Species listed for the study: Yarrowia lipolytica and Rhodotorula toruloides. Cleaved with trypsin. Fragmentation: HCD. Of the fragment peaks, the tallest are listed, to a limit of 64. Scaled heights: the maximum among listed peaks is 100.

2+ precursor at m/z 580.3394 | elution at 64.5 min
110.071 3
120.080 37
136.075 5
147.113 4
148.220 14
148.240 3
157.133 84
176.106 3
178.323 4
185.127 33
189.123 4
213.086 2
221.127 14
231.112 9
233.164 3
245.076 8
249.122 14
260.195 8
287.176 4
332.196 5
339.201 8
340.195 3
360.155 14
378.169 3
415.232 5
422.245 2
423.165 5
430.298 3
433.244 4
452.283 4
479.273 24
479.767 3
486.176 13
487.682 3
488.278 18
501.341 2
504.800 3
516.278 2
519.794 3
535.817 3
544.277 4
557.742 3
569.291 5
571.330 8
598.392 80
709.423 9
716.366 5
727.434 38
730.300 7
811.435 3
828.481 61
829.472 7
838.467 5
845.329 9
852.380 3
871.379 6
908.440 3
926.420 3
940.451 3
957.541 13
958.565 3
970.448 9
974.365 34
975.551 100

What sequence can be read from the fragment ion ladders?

For precursor m/z 580.3394 and charge 2+: neutral mass 1158.664 Da.

y ions: C-terminus first, starting mass water plus a proton (19.018):
y1 147.113: +128.095 = K
y2 260.195: +113.082 = L/I
y4 430.298: +170.103 = possibly A + V, or G + L/I (order not shown)
y5 501.341: +71.043 = A
y6 598.392: +97.051 = P
y7 727.434: +129.042 = possibly E
y8 828.481: +101.047 = T
y9 975.551: +147.070 = F
Step from the last y ion to MH+: 184.12 = possibly A + L/I (order not shown)

b ladder as read from the N-terminus, with a proton (1.007) as the base:
b2 185.127: +184.120 = possibly A + L/I (order not shown)
b3 332.196: +147.069 = F
b4 433.244: +101.048 = T

These steps get as far as [184.120 Da]FT[129.042 Da]PA[170.103 Da]LK, leaving the gaps open. Each L may be isoleucine.

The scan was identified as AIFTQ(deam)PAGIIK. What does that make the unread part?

AI weighs 184.121, for the gap of 184.120.
Q(deam) weighs 129.043, for the gap of 129.042.
GI weighs 170.106, for the gap of 170.103.
Whole peptide: calculated 1158.665 Da, measured 1158.664.

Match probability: 99%
What each peak is: 147.113 (y1 +K), 260.195 (y2 +I), 430.298 (y4 +GI), 501.341 (y5 +A), 598.392 (y6 +P), 727.434 (y7 +Q(deam)), 828.481 (y8 +T), 975.551 (y9 +F), 488.278 (y9²⁺), 185.127 (b2 +AI), 332.196 (b3 +F), 433.244 (b4 +T), 957.541 (y9-H2O), 479.273 (y9-H2O²⁺), 479.767 (y9-NH3²⁺), 535.817 (y10-H2O²⁺), 415.232 (b4-H2O), 544.277 (b5-H2O), 157.133 (a2), 571.330 (p-H2O²⁺), 221.127 (internal-FT-CO), 231.112 (internal-FT-H2O), 249.122 (internal-FT), 339.201 (internal-PAGI), 452.283 (internal-PAGII), 120.080 (imm. F)